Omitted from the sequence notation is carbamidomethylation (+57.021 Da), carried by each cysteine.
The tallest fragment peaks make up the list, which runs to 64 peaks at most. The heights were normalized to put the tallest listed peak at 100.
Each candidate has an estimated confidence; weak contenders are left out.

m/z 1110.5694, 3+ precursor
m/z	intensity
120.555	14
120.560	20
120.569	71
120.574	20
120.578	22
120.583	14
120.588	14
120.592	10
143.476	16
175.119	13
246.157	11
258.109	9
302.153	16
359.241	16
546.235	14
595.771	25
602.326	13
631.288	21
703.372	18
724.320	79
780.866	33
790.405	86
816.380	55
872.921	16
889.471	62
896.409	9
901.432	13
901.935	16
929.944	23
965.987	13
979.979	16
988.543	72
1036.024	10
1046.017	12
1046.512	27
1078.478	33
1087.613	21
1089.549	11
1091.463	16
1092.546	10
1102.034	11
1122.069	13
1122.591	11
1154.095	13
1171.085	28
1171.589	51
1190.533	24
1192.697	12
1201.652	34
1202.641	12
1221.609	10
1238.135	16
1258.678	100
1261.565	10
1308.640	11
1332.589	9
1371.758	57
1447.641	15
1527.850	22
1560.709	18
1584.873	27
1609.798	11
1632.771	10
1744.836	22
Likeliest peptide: MK(carb)PGCEQFAVAADIALGGVLGNVVVSTQDIAR
Certainty: doubtful, 35%
Next best: something unlisted [leaning, 65%]
Neutral mass: 3328.686 Da
Peak identities: y1 (175.12); y2 (246.16); internal EQ (258.11); y3 (359.24); y5 (602.33); y6 (703.37); y7 (790.41); y8 (889.47); b17^2 (901.94); b19^2 (979.98); y9 (988.54); y10 (1087.61); b23^2 (1171.59); y11 (1201.65); y12 (1258.68); y13 (1371.76); y15 (1527.85); y16 (1584.87); b15 (1632.77)

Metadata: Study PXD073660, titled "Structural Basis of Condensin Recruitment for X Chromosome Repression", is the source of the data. The specimen is from Caenorhabditis elegans. Sample conditions: treatment: BS3 cross-linking; dose: 0.5 mM BS3; extract: in-gel trypsin digest of cross-linked bands. Protease: trypsin. Spectra from Orbitrap Ascend.